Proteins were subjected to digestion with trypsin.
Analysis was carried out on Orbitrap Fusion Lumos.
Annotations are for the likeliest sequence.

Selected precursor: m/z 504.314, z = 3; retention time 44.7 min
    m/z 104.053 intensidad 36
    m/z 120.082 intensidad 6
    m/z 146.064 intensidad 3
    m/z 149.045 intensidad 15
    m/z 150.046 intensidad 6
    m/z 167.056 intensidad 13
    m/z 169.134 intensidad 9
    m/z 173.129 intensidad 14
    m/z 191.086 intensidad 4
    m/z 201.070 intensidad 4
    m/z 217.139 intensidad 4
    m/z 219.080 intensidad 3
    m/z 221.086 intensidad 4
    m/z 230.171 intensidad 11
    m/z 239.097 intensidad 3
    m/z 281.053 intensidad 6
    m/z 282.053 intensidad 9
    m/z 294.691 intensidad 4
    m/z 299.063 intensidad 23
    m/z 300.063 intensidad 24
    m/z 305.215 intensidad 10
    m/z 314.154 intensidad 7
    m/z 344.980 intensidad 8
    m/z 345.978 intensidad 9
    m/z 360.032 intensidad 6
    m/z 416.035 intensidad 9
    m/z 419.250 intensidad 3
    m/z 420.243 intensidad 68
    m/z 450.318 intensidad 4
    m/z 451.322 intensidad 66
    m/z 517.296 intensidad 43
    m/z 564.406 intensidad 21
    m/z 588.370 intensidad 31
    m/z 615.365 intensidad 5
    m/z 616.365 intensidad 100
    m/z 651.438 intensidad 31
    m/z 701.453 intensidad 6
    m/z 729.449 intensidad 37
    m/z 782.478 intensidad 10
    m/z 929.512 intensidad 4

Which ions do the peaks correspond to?
y1: 451.322
y2: 564.406
y3: 651.438
y4: 782.478
b1: 420.243
b2: 517.296
b3: 616.365
b4: 729.449
b6-H2O: 929.512
a3: 588.370
a4: 701.453
internal MS-CO: 191.086
internal MS-H2O: 201.070
internal MS: 219.080
Imm-M: 104.053
intact tag: 305.215

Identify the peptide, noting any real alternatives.
[+304.2071]-DPVLMSLK[+304.2071] (99%)

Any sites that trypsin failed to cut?
No missed sites.

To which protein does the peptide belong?
Coronin-2B (Coro2b, Q8BH44), residues 391 to 398.

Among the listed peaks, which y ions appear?
y1, y2, y3 and y4.

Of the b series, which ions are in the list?
b1, b2, b3 and b4.